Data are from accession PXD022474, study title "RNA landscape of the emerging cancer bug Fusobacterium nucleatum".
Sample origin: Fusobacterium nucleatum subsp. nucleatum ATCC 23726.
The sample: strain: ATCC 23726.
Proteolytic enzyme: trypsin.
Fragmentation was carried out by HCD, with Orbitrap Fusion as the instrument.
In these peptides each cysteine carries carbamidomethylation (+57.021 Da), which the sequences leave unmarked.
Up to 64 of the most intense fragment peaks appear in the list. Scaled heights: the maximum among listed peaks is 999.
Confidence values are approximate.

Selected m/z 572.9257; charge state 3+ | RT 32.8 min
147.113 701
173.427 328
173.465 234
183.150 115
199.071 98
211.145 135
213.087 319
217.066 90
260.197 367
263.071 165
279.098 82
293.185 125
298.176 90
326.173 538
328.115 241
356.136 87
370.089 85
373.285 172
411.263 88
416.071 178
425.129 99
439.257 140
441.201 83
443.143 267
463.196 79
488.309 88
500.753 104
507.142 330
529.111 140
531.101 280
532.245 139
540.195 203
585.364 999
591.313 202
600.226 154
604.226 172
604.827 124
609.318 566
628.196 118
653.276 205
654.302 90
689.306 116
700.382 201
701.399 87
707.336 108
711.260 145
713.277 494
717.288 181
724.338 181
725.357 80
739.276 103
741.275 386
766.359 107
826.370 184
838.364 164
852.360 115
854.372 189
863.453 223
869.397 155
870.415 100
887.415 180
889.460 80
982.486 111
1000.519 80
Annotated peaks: {"147.113": "y1", "199.071": "b2-CH4SO", "260.197": "y2", "263.071": "b2", "293.185": "y5++", "326.173": "int(DPL)", "328.115": "b3-CH4SO", "373.285": "y3", "439.257": "int(DPLL)", "443.143": "b4-CH4SO", "488.309": "y4", "500.753": "y8++", "507.142": "b4", "540.195": "b5-CH4SO", "585.364": "y5", "653.276": "b6-CH4SO", "717.288": "b6", "724.338": "y6", "869.397": "y7-H2O", "887.415": "y7", "982.486": "y8-H2O"}
Candidate sequences:
1) M[Oxidation]DEDPLLYDPDIIK with an aluminium ion in place of three protons (+23.958 Da) (unlocalised), 90%
Protein match: 2-hydroxyglutaryl-CoA dehydratase D-component (hgdB, D5RC19)